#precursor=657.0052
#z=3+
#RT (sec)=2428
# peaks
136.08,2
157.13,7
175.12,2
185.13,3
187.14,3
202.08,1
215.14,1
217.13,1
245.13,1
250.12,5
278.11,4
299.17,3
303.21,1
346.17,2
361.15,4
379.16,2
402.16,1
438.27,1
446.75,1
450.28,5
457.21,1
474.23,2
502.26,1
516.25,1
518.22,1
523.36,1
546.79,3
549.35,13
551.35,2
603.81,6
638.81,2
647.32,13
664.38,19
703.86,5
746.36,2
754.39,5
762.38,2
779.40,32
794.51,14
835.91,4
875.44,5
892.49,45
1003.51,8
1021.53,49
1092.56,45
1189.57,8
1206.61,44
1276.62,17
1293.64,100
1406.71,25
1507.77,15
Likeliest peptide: ALNYTLSNAELDDVFKR
Confidence: firm
Calculated monoisotopic mass: 1967.9953 Da | Precursor error: -0.8 ppm | Share of listed intensity explained: 89% | Cleavages seen: 15 of 16 | Source protein: 2-isopropylmalate synthase (PPAR00522_LOCUS18002, A0A7S0VD69) | Position in protein: 411-427 | Residues whose order the peaks leave open: A1-L2
Peak assignments:
136.08 imm(Y)
157.13 a2
175.12 y1
185.13 b2
187.14 int. TL-CO
202.08 int. SN
215.14 int. TL
217.13 y3-NH3^2
250.12 int. NY-CO
278.11 int. NY
299.17 b3
303.21 y2
361.15 int. NYT-H2O
379.16 int. NYT
402.16 int. SNAE
446.75 y7^2
450.28 y3
502.26 y8-H2O^2
546.79 y9^2
549.35 y4
603.81 y10^2
638.81 y11-NH3^2
647.32 y11^2
664.38 y5
703.86 y12^2
746.36 b7-NH3
754.39 y13^2
762.38 y6-NH3
779.40 y6
835.91 y14^2
892.49 y7
1003.51 y8-H2O
1021.53 y8
1092.56 y9
1189.57 y10-NH3
1206.61 y10
1276.62 y11-NH3
1293.64 y11
1507.77 y13

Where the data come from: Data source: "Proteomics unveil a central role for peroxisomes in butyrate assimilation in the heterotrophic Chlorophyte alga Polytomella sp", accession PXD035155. Sample origin: Polytomella sp. SAG 198.80. Experimental condition: strain: SAG 198.80; material: cells; medium: HBP medium with butyrate (1 gC/L); time: exponential growth phase. Proteolytic enzyme: trypsin. The measurements were made on Q Exactive HF.